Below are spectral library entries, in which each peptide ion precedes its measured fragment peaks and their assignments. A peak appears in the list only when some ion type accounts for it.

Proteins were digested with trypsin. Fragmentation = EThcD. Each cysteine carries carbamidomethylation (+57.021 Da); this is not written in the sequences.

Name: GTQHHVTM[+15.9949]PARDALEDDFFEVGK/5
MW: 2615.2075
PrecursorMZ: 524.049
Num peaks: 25
290.160 14 y5^2
363.694 16 y6^2
417.212 11 c11^3
432.245 35 y4
441.219 12 c4
455.555 14 c12^3
520.447 14 prec-18^5
520.648 13 prec-17^5
520.848 16 prec-17^5 isotope
547.261 11 c10^2
554.267 10 b15^3
559.942 16 c15^3
563.294 19 z5
579.313 56 y5
592.611 11 b16^3
630.951 100 b17^3
636.627 11 c17^3
679.975 33 b18^3
685.649 32 c18^3
726.340 11 z19^3
726.382 15 y6
731.680 11 y19^3
734.672 40 c19^3
778.396 11 c7
829.715 33 c22^3
Probability: 90%